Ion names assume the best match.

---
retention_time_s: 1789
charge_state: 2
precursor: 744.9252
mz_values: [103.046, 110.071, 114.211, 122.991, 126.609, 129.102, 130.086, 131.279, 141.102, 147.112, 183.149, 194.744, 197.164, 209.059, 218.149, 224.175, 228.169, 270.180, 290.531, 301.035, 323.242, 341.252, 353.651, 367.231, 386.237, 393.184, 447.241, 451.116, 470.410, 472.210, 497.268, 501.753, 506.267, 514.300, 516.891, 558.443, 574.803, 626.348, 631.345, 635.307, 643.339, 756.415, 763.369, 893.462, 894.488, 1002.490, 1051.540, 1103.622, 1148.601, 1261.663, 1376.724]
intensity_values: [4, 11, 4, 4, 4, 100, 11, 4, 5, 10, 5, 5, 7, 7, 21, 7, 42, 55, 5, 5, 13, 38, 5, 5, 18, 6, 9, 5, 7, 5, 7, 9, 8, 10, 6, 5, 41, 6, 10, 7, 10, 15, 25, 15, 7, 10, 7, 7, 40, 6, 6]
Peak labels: 129.10: y1-H2O, 228.17: b2, 574.80: y11^2, 1148.60: y11, 341.25: b3, 218.15: y2, 386.24: y4, 756.42: y7, 323.24: b3-H2O, 130.09: y1-NH3, 110.07: immonium H, 147.11: y1, 514.30: y5, 643.34: y6, 631.35: y12^2, 447.24: y8^2, 506.27: PSAHL internal, 497.27: y5-NH3, 635.31: PSAHLE internal, 1103.62: b10, 1051.54: y10, 393.18: PSAH internal
Match: VKLPSAHLEQPAAK (0.99)
PTMs: none | Chemical formula: C67H113N19O19 | Calculated monoisotopic mass: 1487.8460 Da | Precursor mass error: -6.8 ppm | Matched intensity: 65% | Backbone bonds with an ion: 10 of 13 | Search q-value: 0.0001 | Protein match: fructose-bisphosphate aldolase (fbaB, A0A0K2GFX6) | Location: 205-218 | Residues the ladder does not order: V1-K2, S5-A6, P11-A12

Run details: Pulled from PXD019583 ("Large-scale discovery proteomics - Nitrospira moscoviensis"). Material from Nitrospira moscoviensis was analysed. Sample details: run type: fraction series; strain: M-1; genome: NZ_CP011801.1; material: cells; medium: NOB mineral salts medium with nitrite; setting: membrane bioreactor, steady state; extract: soluble protein fraction, high pH reversed-phase fractionated; fraction: high pH fraction 4. Proteins were cut into peptides with trypsin. Note that the instrument was Q Exactive.